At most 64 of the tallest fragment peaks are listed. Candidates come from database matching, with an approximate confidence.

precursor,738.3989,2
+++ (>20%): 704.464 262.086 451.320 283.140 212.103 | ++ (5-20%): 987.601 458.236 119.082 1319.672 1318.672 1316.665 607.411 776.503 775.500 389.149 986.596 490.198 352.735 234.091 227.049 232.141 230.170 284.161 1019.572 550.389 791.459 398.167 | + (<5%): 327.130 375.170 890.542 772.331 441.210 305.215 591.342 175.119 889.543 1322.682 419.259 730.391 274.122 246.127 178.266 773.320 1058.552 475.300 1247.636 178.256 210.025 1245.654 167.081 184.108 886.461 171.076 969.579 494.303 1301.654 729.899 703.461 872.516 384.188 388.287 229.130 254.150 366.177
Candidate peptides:
  TC(+57.02)LDPNAPGVK(+304.21) - 0.99
Modified residues: carbamidomethylation on C2 and a TMTpro tag on K11 | Cleavages seen: 9 of 10 | Protein match: Chemokine subfamily B Cys-X-Cys (Ppbp, Q9EQI5) | Protein positions: 93-103 | Taxon: Mus musculus | Residues whose order the peaks leave open: T1-C2
Labelled peaks: 704.464 is y4+; 262.086 is b2+; 451.320 is y1+; 283.140 is internal PNA; 212.103 is internal PN; 607.411 is y3+; 775.500 is y5+; 389.149 is internal C(+57.02)LD; 986.596 is y7+; 490.198 is b4+; 234.091 is a2+; 550.389 is y2+; 398.167 is internal DPNA; 327.130 is internal DPN; 375.170 is b3+; 772.331 is b7+; 305.215 is cleaved tag; 889.543 is y6+; 274.122 is internal C(+57.02)L; 246.127 is internal C(+57.02)L-CO; 184.108 is internal PN-CO; 872.516 is y6-NH3+; 254.150 is internal PGV

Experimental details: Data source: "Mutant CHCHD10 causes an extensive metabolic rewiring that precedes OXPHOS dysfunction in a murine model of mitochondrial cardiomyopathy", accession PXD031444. Material from Mus musculus was analysed. The sample: material: heart. The proteins were cleaved with trypsin. Acquired on Orbitrap Fusion Lumos with HCD.